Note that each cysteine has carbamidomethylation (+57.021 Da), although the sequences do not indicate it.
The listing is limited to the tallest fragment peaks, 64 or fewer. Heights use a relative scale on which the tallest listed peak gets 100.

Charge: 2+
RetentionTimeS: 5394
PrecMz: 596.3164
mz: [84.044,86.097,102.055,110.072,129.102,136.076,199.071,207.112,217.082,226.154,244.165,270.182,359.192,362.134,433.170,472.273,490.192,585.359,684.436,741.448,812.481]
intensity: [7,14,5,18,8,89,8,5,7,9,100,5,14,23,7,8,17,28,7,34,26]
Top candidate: ESYAGVILDPK
ID confidence: 99%
Modifications: none
Calculated monoisotopic mass: 1190.6183 Da
Mass error: -0.0 ppm
Intensity explained: 93%
Cleavages seen: 7 of 10
Observed mass: 1190.618 Da
Fragment ions: imm. E-H2O at 84.044 | imm. L/I at 86.097 | a1 at 102.055 | y1-H2O at 129.102 | imm. Y at 136.076 | b2-H2O at 199.071 | b2 at 217.082 | y2-H2O at 226.154 | y2 at 244.165 | GVI internal at 270.182 | y3 at 359.192 | b3-H2O at 362.134 | b4-H2O at 433.170 | y4 at 472.273 | b5-H2O at 490.192 | y5 at 585.359 | y7 at 741.448 | y8 at 812.481

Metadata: Protease: trypsin. Which instrument? Q Exactive Plus.